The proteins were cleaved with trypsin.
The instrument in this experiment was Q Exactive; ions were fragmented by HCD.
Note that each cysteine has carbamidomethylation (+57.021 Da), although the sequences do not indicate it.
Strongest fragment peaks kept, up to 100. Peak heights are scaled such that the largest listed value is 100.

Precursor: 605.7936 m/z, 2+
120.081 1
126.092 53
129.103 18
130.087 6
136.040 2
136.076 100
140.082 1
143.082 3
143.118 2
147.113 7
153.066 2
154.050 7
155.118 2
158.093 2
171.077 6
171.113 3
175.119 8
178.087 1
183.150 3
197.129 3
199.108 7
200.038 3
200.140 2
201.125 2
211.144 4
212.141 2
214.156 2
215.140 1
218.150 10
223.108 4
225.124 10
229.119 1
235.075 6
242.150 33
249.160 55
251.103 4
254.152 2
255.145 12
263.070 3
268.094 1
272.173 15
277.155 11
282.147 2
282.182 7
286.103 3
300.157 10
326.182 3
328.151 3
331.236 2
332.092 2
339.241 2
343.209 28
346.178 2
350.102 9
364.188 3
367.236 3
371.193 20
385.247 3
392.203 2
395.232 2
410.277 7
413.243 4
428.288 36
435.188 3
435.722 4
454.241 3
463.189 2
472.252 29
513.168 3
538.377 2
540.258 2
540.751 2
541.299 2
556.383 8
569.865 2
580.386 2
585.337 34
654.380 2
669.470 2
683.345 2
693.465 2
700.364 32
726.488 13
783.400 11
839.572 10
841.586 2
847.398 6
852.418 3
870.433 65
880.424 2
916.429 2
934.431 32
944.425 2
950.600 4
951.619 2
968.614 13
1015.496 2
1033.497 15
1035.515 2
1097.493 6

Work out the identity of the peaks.
imm Y 136.076, y1-NH3 158.093, y1 175.119, internal DI-CO 201.125, internal YS-CO 223.108, internal DI 229.119, internal SM[Oxidation] 235.075, a2 249.160, internal YS 251.103, y2-NH3 255.145, internal M[Oxidation]D 263.070, y2 272.173, b2 277.155, y3-NH3 326.182, internal SM[Oxidation]D-H2O 332.092, y3 343.209, b3-H2O 346.178, internal SM[Oxidation]D 350.102, b3 364.188, y4-H2O 454.241, internal SM[Oxidation]DI 463.189, y4 472.252, internal YSM[Oxidation]D 513.168, y5 585.337, y6 700.364, y7-CH4SO 783.400, y7 847.398, y8-CH4SO 870.433, y8-H2O 916.429, y8 934.431, y9-CH4SO 1033.497, y9 1097.493

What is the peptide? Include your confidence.
1. IYSM[Oxidation]DIEAPR: confident

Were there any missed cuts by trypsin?
Missed cleavages: none.